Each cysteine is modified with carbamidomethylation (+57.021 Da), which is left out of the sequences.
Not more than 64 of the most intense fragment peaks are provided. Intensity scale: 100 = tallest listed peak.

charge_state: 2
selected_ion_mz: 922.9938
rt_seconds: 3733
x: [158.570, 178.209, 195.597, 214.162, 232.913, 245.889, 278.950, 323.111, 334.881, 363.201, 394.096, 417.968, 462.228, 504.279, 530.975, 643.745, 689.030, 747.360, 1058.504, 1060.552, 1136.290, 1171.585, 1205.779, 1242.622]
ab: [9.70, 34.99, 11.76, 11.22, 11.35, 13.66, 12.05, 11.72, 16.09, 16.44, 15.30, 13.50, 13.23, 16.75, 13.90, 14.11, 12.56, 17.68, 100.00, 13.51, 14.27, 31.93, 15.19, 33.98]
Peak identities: 462.228 (y4), 747.360 (y7), 1058.504 (y10), 1171.585 (y11), 1242.622 (y12), 504.279 (b5)
Plausible peptides: {"FSGVLVALPVDVADTGER": 0.90}
Molecular formula: C82H133N21O27
Calculated mass: 1843.9680 Da
Explained intensity: 45%
Cleavages seen: 6 of 17
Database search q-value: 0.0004
Taxon: Mycolicibacterium smegmatis

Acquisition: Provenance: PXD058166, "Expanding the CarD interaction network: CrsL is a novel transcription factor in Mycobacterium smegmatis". Biological source: Mycolicibacterium smegmatis. The peptides result from digestion with trypsin. Which instrument and fragmentation? Orbitrap Fusion Lumos and HCD.